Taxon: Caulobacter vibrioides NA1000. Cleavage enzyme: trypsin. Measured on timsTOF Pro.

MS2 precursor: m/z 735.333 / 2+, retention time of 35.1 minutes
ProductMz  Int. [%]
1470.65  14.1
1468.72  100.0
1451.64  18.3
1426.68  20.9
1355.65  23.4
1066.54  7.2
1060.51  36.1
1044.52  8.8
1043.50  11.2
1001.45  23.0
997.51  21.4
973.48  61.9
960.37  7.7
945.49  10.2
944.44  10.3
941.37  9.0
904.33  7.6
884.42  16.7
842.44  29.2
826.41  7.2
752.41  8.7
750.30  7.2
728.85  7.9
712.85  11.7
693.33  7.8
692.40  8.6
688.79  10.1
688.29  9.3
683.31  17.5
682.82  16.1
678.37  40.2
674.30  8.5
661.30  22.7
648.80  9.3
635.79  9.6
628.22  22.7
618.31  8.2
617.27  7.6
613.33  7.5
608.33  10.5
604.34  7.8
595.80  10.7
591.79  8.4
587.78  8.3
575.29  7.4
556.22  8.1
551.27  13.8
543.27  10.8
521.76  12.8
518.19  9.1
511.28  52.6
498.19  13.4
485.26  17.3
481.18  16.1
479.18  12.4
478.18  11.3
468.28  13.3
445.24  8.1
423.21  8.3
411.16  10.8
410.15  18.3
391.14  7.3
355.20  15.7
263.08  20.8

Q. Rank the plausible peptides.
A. KPGEVPAYMSFDE (confidence 99%)

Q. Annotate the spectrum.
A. 263.08 is y2+, 410.15 is y3+, 479.18 is y4-H2O+, 511.28 is b5+, 521.76 is b10-H2O++, 608.33 is b6+, 628.22 is y5+, 842.44 is b8+, 941.37 is y8-H2O+, 973.48 is b9+, 1060.51 is b10+

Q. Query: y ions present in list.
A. y2, y3 and y5.

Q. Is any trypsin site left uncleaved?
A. It has none.

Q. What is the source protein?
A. PiuB-family transmembrane transporter (CCNA_03022, A0A0H3CDQ3), residues 104 to 116.